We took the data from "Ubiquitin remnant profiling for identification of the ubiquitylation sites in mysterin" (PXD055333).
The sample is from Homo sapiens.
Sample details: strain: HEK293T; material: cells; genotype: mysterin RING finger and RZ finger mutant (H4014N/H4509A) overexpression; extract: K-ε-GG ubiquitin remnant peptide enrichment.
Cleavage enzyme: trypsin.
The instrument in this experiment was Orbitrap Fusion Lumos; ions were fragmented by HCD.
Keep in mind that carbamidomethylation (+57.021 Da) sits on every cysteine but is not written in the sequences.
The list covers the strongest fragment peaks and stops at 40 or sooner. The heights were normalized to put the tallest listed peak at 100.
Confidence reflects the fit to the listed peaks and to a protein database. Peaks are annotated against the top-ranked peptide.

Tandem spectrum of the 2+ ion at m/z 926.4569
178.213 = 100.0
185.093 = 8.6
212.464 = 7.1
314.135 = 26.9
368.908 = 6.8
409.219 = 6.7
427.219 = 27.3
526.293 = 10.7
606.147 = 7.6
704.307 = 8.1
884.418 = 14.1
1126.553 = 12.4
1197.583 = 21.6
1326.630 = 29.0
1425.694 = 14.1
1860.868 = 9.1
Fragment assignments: y3 +SFR (409.219), y7 (884.418), y8 +K(+114.04) (1126.553), y9 +A (1197.583), y10 +E (1326.630), y11 +V (1425.694), b2 +(+42.01)-AA (185.093), b3 +E (314.135), b4 +L (427.219), b5 +V (526.293)
Call: (+42.01)-AAELVEAK(+114.04)NMVMSFR
Probability: 0.99
Other contenders: none
Modified residues: acetylation on the N-terminus and a diglycine remnant of ubiquitin on K8
Calculated monoisotopic mass: 1850.9019 Da
Intensity explained: 55%
Cleavages seen: 8 of 14
Source protein: E3 SUMO-protein ligase PIAS4 (PIAS4, Q8N2W9)
Organism: Homo sapiens
Observed mass: 1850.899 Da
Stretches of unproven order: A1-A2, N9-M12, S13-R15